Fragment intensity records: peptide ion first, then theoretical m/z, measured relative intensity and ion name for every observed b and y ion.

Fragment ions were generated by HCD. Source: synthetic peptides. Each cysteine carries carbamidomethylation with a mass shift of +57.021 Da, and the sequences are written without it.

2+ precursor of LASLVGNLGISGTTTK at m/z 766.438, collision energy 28
	[147.113,9] "y1"
	[185.128,16] "b2"
	[248.160,6] "y2"
	[272.160,29] "b3"
	[385.245,11] "b4"
	[484.313,11] "b5"
	[496.275,5] "y10++"
	[507.277,9] "y5"
	[574.320,6] "y12++"
	[594.309,26] "y6"
	[655.377,8] "b7"
	[707.393,9] "y7"
	[764.415,62] "y8"
	[768.461,6] "b8"
	[877.499,16] "y9"
	[991.542,16] "y10"
	[1048.563,100] "y11"
	[1147.632,35] "y12"
	[1347.748,5] "y14"

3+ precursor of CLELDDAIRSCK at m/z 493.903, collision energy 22
	[147.113,11] "y1"
	[274.122,15] "b2"
	[367.703,4] "y6++"
	[403.165,6] "b3"
	[425.216,5] "y7++"
	[482.729,12] "y8++"
	[539.271,26] "y9++"
	[603.793,100] "y10++"
	[660.335,14] "y11++"

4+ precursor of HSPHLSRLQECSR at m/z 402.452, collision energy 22
	[175.119,1] "y1"
	[225.098,4] "b2"
	[230.109,46] "b4++"
	[262.151,3] "y2"
	[272.481,1] "b7+++"
	[286.651,8] "b5++"
	[322.151,3] "b3"
	[330.167,1] "b6++"
	[352.861,2] "b9+++"
	[383.533,6] "y9+++"
	[395.876,4] "b10+++"
	[422.182,7] "y3"
	[429.219,15] "y10+++"
	[459.210,20] "b4"
	[461.570,7] "y11+++"
	[464.759,1] "b8++"
	[474.738,1] "y7++"
	[490.581,13] "y12+++"
	[518.254,64] "y8++"
	[551.224,4] "y4"
	[574.796,100] "y9++"
	[643.325,2] "y10++"

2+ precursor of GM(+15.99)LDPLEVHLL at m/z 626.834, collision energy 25
	[132.102,1] "y1"
	[205.064,67] "b2"
	[245.186,5] "y2"
	[318.148,20] "b3"
	[382.245,12] "y3"
	[410.750,12] "y7++"
	[433.175,39] "b4"
	[468.263,1] "y8++"
	[481.313,10] "y4"
	[524.805,2] "y9++"
	[530.228,1] "b5"
	[561.287,4] "b10++"
	[598.323,3] "y10++"
	[610.356,8] "y5"
	[643.312,5] "b6"
	[723.440,3] "y6"
	[772.355,6] "b7"
	[820.493,100] "y7"
	[871.423,2] "b8"
	[935.520,37] "y8"
	[1048.604,37] "y9"